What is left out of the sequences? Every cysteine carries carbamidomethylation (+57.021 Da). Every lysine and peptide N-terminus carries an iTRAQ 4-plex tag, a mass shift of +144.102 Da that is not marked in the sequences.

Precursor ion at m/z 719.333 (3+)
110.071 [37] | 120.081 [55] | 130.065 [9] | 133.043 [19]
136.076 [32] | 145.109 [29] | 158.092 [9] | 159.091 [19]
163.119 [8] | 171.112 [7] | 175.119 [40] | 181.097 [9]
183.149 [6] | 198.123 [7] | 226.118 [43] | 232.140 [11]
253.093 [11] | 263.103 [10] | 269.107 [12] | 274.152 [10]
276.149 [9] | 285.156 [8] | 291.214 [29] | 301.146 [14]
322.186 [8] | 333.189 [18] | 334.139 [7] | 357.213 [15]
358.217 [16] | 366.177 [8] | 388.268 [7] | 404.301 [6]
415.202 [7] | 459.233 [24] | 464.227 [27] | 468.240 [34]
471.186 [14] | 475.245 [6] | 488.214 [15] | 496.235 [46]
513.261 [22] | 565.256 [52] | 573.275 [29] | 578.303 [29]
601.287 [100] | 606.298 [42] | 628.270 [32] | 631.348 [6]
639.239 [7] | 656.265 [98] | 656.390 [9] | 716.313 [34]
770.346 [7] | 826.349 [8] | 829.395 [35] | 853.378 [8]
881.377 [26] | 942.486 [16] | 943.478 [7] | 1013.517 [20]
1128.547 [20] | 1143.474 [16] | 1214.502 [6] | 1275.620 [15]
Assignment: MGYCPQFDALLDHMTGR
Reliability: secure
Modified residues: only the fixed ones | Elemental formula: C90[13C]3H142N25[15N]O27S3 | Intensity explained: 69% | Cleavages seen: 14 of 16 | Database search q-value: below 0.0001 | Source protein: Phospholipid-transporting ATPase ABCA3 (Abca3, Q8R420) | Residues: 1458-1474 | Measured neutral mass: 2154.977 Da | Order not fixed by the main ion series: G2-Y3, P5-Q6
Ions assigned:
110.071  immonium H
120.081  immonium F
133.043  immonium C(cam)
136.076  immonium Y
145.109  intact tag
158.092  y1-NH3+
175.119  y1+
198.123  int. PQ-CO
226.118  int. PQ
232.140  y2+
253.093  int. DH
263.103  int. FD
269.107  int. HM
276.149  b1+
301.146  y5++
333.189  y3+
334.139  int. FDA
366.177  int. LDH
415.202  y7++
464.227  y4+
468.240  a3+
488.214  int. PQFD
496.235  b3+
601.287  y5+
628.270  a4+
656.265  b4+
716.313  y6+
829.395  y7+
853.378  a6+
881.377  b6+
942.486  y8+
1013.517  y9+
1128.547  y10+
1143.474  b8+
1214.502  b9+
1275.620  y11+

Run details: Sample organism: Mus musculus. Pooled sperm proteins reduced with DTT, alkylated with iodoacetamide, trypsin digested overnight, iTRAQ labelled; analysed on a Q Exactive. Sample conditions: material: sperm; itraq mix: Cmtm4 knockout and wild type. Digest: trypsin. Note that the instrument was Q Exactive.